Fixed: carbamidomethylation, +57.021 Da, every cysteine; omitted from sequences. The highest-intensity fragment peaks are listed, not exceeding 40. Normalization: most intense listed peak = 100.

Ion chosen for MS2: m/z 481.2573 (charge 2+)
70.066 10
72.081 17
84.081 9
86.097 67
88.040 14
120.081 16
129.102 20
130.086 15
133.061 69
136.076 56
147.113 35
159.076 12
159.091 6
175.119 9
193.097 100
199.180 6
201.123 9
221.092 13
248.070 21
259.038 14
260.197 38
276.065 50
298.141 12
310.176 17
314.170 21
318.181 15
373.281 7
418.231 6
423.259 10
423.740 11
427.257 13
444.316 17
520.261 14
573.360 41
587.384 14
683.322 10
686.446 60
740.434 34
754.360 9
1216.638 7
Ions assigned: 147.113 is y1, 260.197 is y2, 373.281 is y3, 444.316 is y4, 573.360 is y5, 686.446 is y6, 423.740 is y7(2+), 276.065 is b2, 129.102 is y1-H2O, 130.086 is y1-NH3, 88.040 is a1, 248.070 is a2, 314.170 is LEA internal, 427.257 is LEAI internal, 84.081 is imm(K-NH3), 86.097 is imm(L/I)
Suggested sequence: DCLEAILK
ID confidence: 0.90
Mods: only the fixed ones | Formula: C41H72N10O14S | Precursor mass error: +5.2 ppm | Bonds covered: 7 of 7 | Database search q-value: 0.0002 | Source protein: NAD(H) kinase 1 (NADK1, Q56YN3) | Stretches of unproven order: none

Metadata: Sample: Arabidopsis thaliana. Sample conditions: strain: Col-0; material: root; treatment: biotin 150 µM, 1 h; extract: streptavidin pull-down of biotinylated proteins. The digesting enzyme was trypsin. MS used: Q Exactive HF. Fragment m/z values are singly charged equivalents where a charge could be assigned, and as recorded otherwise.